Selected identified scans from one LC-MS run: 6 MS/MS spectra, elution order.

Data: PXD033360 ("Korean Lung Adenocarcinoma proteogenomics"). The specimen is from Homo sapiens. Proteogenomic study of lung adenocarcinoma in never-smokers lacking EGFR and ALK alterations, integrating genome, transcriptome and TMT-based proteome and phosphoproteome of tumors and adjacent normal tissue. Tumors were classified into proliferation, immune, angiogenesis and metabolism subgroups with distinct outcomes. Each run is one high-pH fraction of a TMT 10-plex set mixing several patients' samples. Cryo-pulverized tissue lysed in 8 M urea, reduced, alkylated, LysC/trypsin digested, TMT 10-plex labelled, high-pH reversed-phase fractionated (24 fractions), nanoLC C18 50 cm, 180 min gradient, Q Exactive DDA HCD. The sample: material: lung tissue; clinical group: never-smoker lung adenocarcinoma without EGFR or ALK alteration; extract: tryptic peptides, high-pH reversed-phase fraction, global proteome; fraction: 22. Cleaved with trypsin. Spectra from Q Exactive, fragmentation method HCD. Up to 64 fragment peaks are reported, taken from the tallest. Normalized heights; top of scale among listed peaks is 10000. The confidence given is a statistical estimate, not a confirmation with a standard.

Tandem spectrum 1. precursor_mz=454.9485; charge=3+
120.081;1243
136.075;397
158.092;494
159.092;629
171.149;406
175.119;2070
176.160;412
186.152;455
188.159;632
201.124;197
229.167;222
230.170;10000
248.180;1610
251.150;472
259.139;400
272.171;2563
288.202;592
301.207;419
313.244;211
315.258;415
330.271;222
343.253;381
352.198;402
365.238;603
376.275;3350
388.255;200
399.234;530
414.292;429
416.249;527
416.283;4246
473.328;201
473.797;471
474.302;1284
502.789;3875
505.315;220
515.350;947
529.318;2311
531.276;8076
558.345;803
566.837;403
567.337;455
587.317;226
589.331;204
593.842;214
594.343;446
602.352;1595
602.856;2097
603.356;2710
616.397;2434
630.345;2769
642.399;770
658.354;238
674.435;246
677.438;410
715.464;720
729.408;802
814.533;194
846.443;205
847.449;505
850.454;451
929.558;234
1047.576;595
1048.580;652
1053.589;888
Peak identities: 376.28 -> y1, 416.28 -> y5++, 473.80 -> y6++, 416.25 -> b1, 531.28 -> b2, 630.35 -> b3, 729.41 -> b4, 515.35 -> y2-NH3, 616.40 -> y3-NH3, 715.46 -> y4-NH3, 814.53 -> y5-NH3, 929.56 -> y6-NH3, 388.26 -> a1, 602.35 -> a3, 159.09 -> imm W, 230.17 -> intact tag, 474.30 -> y6++ isotope, 603.36 -> a3 isotope
Peptide: (tmt)-WDVVTRK(tmt) picked at isotope +1
P(correct): 0.98
Also possible: nothing close
PTMs: a TMT 6/10/11-plex tag on the N-terminus and a TMT 6/10/11-plex tag on K7; Calculated monoisotopic mass: 1360.8233 Da; Taxon: Homo sapiens

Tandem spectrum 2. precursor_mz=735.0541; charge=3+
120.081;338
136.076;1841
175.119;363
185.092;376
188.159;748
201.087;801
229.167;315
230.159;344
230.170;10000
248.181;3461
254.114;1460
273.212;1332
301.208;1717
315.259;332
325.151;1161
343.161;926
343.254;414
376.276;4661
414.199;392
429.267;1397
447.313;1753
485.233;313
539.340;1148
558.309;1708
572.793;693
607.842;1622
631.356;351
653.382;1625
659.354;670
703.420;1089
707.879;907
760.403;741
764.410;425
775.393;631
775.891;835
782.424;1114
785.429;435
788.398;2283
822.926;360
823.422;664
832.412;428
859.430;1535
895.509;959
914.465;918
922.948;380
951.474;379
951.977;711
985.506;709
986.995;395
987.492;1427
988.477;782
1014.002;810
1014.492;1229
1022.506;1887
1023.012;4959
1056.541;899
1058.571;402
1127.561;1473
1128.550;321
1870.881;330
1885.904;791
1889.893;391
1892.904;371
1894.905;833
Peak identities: 376.28 -> y1, 539.34 -> y2, 653.38 -> y3, 782.42 -> y4, 895.51 -> y5, 1058.57 -> y6, 607.84 -> y7++, 707.88 -> y9++, 822.93 -> y11++, 951.47 -> y13++, 301.21 -> b1, 429.27 -> b2, 558.31 -> b3, 659.35 -> b4, 788.40 -> b5, 859.43 -> b6, 988.48 -> b7, 572.79 -> b8++, 775.39 -> b11++, 832.41 -> b12++, 764.41 -> y4-H2O, 1127.56 -> b8-NH3, 273.21 -> a1, 760.40 -> a5, 201.09 -> int EA, 136.08 -> imm Y, 230.17 -> intact tag, 775.89 -> b11++ isotope, 823.42 -> y11++ isotope, 951.98 -> y13++ isotope
Peptide: (tmt)-AQETEAERYLENYK(tmt) picked at isotope +1
P(correct): 0.99
Also possible: nothing close
PTMs: a TMT 6/10/11-plex tag on the N-terminus and a TMT 6/10/11-plex tag on K14; Calculated monoisotopic mass: 2201.1370 Da; Taxon: Homo sapiens

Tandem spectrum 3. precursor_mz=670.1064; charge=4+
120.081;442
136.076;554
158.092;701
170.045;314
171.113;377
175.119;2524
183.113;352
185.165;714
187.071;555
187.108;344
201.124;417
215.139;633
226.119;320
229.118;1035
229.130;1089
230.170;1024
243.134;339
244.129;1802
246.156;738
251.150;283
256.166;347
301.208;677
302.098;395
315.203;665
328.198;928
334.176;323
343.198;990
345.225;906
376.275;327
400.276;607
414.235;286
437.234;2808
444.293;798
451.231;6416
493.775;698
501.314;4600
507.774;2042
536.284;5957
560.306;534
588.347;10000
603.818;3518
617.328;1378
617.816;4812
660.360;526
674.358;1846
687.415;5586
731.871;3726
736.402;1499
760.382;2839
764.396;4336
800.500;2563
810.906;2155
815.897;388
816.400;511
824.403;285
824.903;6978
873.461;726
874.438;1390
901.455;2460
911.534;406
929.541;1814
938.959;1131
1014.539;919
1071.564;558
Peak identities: 175.12 -> y1, 246.16 -> y2, 345.23 -> y3, 444.29 -> y4, 501.31 -> y5, 588.35 -> y6, 687.42 -> y7, 800.50 -> y8, 929.54 -> y9, 301.21 -> b1, 400.28 -> b2, 560.31 -> b3, 617.33 -> b4, 764.40 -> b5, 901.46 -> b6, 451.23 -> b6++, 1014.54 -> b7, 507.77 -> b7++, 1071.56 -> b8, 536.28 -> b8++, 617.82 -> b9++, 674.36 -> b10++, 731.87 -> b11++, 760.38 -> b12++, 824.90 -> b13++, 874.44 -> b14++, 938.96 -> b15++, 158.09 -> y1-NH3, 229.13 -> y2-NH3, 328.20 -> y3-NH3, 911.53 -> y9-H2O, 815.90 -> b13-H2O++, 736.40 -> a5, 873.46 -> a6, 171.11 -> int LG, 187.07 -> int GE, 187.11 -> int VS, 201.12 -> int LD-CO, 215.14 -> int EL-CO, 226.12 -> int VSG-H2O, 229.12 -> int LD, 243.13 -> int EL, 244.13 -> int VSG, 251.15 -> int HL, 256.17 -> int GVV, 302.10 -> int DGE, 334.18 -> int LGY, 343.20 -> int VSGV, 120.08 -> imm F, 136.08 -> imm Y, 230.17 -> intact tag, 816.40 -> b13-H2O++ isotope
Peptide: (tmt)-AVC(cam)GFHLGYLDGEVELVSGVVAR picked at isotope +1
P(correct): 0.99
Also possible: nothing close
PTMs: a TMT 6/10/11-plex tag on the N-terminus and carbamidomethylation on C3; Calculated monoisotopic mass: 2675.3944 Da; Taxon: Homo sapiens

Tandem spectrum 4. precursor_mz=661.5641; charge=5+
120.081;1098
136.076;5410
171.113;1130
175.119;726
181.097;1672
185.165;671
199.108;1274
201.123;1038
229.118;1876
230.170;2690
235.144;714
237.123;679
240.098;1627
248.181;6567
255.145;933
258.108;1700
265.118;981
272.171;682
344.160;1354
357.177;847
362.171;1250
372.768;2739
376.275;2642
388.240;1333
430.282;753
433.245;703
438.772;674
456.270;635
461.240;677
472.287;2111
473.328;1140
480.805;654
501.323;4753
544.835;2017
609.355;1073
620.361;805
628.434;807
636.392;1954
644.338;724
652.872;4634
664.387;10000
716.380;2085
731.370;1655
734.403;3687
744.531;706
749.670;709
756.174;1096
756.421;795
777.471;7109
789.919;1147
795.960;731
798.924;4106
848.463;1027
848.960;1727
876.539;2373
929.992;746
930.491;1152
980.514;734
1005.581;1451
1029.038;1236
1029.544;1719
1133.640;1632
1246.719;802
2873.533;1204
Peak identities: 376.28 -> y1, 744.53 -> y4, 372.77 -> y4++, 430.28 -> y5++, 480.81 -> y6++, 544.84 -> y7++, 609.36 -> y8++, 652.87 -> y9++, 734.40 -> y10++, 798.92 -> y11++, 848.46 -> y12++, 929.99 -> y13++, 980.51 -> y14++, 1029.04 -> y15++, 388.24 -> b2, 501.32 -> b3, 664.39 -> b4, 777.47 -> b5, 876.54 -> b6, 1005.58 -> b7, 1133.64 -> b8, 1246.72 -> b9, 628.43 -> y3-NH3, 472.29 -> y6-NH3++, 789.92 -> y11-H2O++, 473.33 -> a3, 636.39 -> a4, 171.11 -> int PT-CO, 181.10 -> int PT-H2O, 199.11 -> int PT, 201.12 -> int VE-CO, 229.12 -> int VE, 237.12 -> int TY-CO, 240.10 -> int EQ-H2O, 258.11 -> int EQ, 265.12 -> int TY, 344.16 -> int PTY-H2O, 357.18 -> int VEQ, 362.17 -> int PTY, 461.24 -> int PTYV, 136.08 -> imm Y, 230.17 -> intact tag, 848.96 -> y12++ isotope, 930.49 -> y13++ isotope, 1029.54 -> y15++ isotope
Peptide: (tmt)-GTLYIVEQIPTYVEYSEQTDVLRK(tmt) picked at isotope +1
P(correct): 0.99
Also possible: nothing close
PTMs: a TMT 6/10/11-plex tag on the N-terminus and a TMT 6/10/11-plex tag on K24; Calculated monoisotopic mass: 3301.7852 Da; Taxon: Homo sapiens

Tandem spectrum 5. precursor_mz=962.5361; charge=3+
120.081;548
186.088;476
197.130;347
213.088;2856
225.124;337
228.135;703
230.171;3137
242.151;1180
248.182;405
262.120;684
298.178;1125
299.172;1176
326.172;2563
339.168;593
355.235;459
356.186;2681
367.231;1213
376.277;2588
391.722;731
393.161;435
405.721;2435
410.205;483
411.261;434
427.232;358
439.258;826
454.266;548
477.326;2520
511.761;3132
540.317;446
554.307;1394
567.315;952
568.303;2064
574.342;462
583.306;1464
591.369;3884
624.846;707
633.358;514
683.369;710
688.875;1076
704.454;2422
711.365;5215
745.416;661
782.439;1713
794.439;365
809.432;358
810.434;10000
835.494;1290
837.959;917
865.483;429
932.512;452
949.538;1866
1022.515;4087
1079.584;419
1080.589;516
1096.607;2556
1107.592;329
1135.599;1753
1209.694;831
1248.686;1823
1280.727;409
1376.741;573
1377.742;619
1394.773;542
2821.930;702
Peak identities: 376.28 -> y1, 477.33 -> y2, 591.37 -> y3, 704.45 -> y4, 835.49 -> y5, 949.54 -> y6, 1096.61 -> y7, 1209.69 -> y8, 1280.73 -> y9, 1394.77 -> y10, 367.23 -> b1, 454.27 -> b2, 583.31 -> b3, 711.37 -> b4, 356.19 -> b4++, 810.43 -> b5, 405.72 -> b5++, 1022.52 -> b7, 511.76 -> b7++, 1135.60 -> b8, 568.30 -> b8++, 1248.69 -> b9, 624.85 -> b9++, 1376.74 -> b10, 688.88 -> b10++, 745.42 -> b11++, 837.96 -> b13++, 574.34 -> y3-NH3, 932.51 -> y6-NH3, 1079.58 -> y7-NH3, 1377.74 -> y10-NH3, 683.37 -> a4, 782.44 -> a5, 186.09 -> int NA, 197.13 -> int VP, 213.09 -> int PD, 228.14 -> int QV, 242.15 -> int LQ, 262.12 -> int FN, 299.17 -> int LNA, 326.17 -> int PDI, 355.24 -> int ILQ, 393.16 -> int FNM, 427.23 -> int QLNA, 439.26 -> int PDIL, 567.32 -> int PDILQ, 120.08 -> imm F, 230.17 -> intact tag, 1080.59 -> y7-NH3 isotope
Peptide: (tmt)-HSEQVPDILQLNAIFNMLNTK(tmt) picked at isotope +2
P(correct): 0.99
Also possible: nothing close
PTMs: a TMT 6/10/11-plex tag on the N-terminus and a TMT 6/10/11-plex tag on K21; Calculated monoisotopic mass: 2882.5730 Da; Taxon: Homo sapiens

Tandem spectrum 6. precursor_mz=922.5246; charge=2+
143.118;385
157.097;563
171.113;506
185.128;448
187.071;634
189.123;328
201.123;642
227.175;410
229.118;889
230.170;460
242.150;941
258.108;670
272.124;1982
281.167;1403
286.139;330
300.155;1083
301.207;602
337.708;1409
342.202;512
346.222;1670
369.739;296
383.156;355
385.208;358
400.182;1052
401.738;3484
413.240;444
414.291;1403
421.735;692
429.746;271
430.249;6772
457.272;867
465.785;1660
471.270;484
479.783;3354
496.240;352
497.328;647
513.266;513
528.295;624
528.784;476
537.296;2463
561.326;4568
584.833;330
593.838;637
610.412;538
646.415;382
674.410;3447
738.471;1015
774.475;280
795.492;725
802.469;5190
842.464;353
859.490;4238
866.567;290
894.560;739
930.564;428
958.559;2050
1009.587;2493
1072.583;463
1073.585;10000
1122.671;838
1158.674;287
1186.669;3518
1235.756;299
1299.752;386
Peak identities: 189.12 -> y2, 301.21 -> b1, 414.29 -> b2, 561.33 -> b3, 674.41 -> b4, 802.47 -> b5, 859.49 -> b6, 958.56 -> b7, 1073.59 -> b8, 1186.67 -> b9, 1299.75 -> b10, 171.11 -> y2-H2O, 497.33 -> b3-CH4SO, 610.41 -> b4-CH4SO, 738.47 -> b5-CH4SO, 795.49 -> b6-CH4SO, 842.46 -> b6-NH3, 894.56 -> b7-CH4SO, 1009.59 -> b8-CH4SO, 1122.67 -> b9-CH4SO, 1235.76 -> b10-CH4SO, 646.42 -> a4, 774.48 -> a5, 930.56 -> a7, 1158.67 -> a9, 157.10 -> int GV, 185.13 -> int LA, 187.07 -> int AD, 201.12 -> int DL-CO, 227.18 -> int LL, 229.12 -> int DL, 242.15 -> int LQ, 258.11 -> int ADA, 272.12 -> int GVD, 286.14 -> int DAV, 300.16 -> int LAD, 342.20 -> int DLL, 385.21 -> int GVDL, 400.18 -> int QGVD, 413.24 -> int DLLA, 230.17 -> intact tag
Peptide: (tmt)-ALM(ox)LQGVDLLADAVAV
P(correct): 0.99
Also possible: nothing close
PTMs: a TMT 6/10/11-plex tag on the N-terminus and oxidation on M3; Calculated monoisotopic mass: 1843.0328 Da; Error: +1.0 ppm; Taxon: Homo sapiens